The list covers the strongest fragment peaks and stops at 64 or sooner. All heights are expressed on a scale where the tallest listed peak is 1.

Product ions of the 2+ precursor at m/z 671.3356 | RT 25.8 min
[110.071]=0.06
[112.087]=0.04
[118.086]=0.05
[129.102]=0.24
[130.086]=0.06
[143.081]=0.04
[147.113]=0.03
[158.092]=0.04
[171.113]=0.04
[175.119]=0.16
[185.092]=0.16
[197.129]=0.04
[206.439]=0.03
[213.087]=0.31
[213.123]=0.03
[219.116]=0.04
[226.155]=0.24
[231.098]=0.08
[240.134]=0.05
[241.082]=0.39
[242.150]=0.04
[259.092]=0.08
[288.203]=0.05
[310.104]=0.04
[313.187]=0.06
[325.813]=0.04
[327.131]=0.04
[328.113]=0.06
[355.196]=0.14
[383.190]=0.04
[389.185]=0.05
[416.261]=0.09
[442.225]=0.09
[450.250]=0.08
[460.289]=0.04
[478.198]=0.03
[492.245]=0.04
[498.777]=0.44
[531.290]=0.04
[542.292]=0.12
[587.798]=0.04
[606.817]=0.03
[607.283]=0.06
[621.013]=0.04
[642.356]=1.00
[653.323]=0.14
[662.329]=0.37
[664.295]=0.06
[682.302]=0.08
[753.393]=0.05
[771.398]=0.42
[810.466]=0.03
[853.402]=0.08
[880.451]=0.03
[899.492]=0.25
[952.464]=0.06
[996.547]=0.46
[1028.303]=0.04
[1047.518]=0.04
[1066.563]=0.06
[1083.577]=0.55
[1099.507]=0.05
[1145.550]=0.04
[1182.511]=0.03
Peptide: (+42.01)-SESPKEPEQLR
Reliability: 99%
Mods: acetylation on the N-terminus
Formula: C56H92N16O22
Share of listed intensity explained: 71%
Cleavages seen: 9 of 10
Precursor neutral mass: 1340.657 Da
Residues whose order the peaks leave open: P7-E8
Explained peaks: {"y5": 642.356, "y9": 1083.577, "y8": 996.547, "y8++": 498.777, "y6": 771.398, "b2-H2O": 241.082, "precursor-H2O++": 662.329, "y7": 899.492, "int(PK)": 226.155, "y1": 175.119, "int(SP)": 185.092, "int(PKE)": 355.196, "y9++": 542.292, "y3": 416.261, "a2": 231.098, "b2": 259.092, "b6-H2O": 682.302, "y7++": 450.250, "b3-H2O": 328.113, "int(SPK)": 313.187, "y2": 288.203, "y6-H2O": 753.393, "immonium R-NH3": 112.087, "int(QL)": 242.150, "y1-NH3": 158.092, "y10++": 606.817}

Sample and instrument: Species sampled: Homo sapiens. Conditions of this sample: clinical group: histologically normal; time: adult; material: testis; extract: SDS-PAGE gel protein fractionation; method: gel fractionation, LTQ Orbitrap Elite; fraction: 17. The proteins were cleaved with trypsin. Precursor fragmentation: HCD.